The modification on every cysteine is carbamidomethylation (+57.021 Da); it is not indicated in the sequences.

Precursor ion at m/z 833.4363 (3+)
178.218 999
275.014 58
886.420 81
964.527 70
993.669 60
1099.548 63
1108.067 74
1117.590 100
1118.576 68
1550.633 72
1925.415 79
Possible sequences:
1) AVLGDDPQLMK(gg)VALQDLQTNSK - 55%
Precursor neutral mass: 2497.287 Da
Fragment ions:
y16²⁺: 964.527
y19-NH3²⁺: 1099.548
y19²⁺: 1108.067
y10: 1117.590

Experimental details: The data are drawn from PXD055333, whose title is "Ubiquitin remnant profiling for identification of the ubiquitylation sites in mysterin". Taxonomy: Homo sapiens. Protease used: trypsin. The peptide ions were fragmented by HCD; the mass spectrometer was Orbitrap Fusion Lumos.